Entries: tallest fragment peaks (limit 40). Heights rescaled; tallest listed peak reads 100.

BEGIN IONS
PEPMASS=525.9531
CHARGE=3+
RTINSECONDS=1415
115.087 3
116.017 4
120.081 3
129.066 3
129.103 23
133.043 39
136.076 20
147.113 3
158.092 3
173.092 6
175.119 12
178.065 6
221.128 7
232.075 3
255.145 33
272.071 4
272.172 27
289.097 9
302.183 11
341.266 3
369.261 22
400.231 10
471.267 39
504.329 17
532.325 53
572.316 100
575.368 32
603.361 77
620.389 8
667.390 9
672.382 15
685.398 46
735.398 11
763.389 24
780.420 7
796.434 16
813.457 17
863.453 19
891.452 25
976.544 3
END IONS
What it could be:
#1 RVLYAC[Carbamidomethyl]QLTAQPR [firm, 99%]
Calculated monoisotopic mass: 1574.8351 Da
Explained intensity: 89%
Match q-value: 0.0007
Protein: Elongation factor 2 (EF2, C0HAQ6)
Protein positions: 727-739
Protein's organism: Salmo salar
Precursor neutral mass: 1574.837 Da
Residues the ladder does not order: R1-L3
Matched peaks:
mz,ion
175.119,y1
272.172,y2
400.231,y3
471.267,y4
572.316,y5
685.398,y6
813.457,y7
369.261,b3
532.325,b4
603.361,b5
302.183,b5^2+
763.389,b6
891.452,b7
158.092,y1-17
255.145,y2-17
667.390,y6-18
796.434,y7-17
120.081,b2-17^2+
341.266,a3
504.329,a4
575.368,a5
735.398,a6
863.453,a7
173.092,internal TA
232.075,internal AC[Carbamidomethyl]
289.097,internal C[Carbamidomethyl]Q
133.043,immonium C(cam)
136.076,immonium Y

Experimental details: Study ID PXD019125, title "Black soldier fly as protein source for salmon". The sample material stems from Salmo salar. The sample: material: skin mucus; time: 7 weeks of feeding. Proteolytic enzyme: trypsin. Measured on Q Exactive (HCD).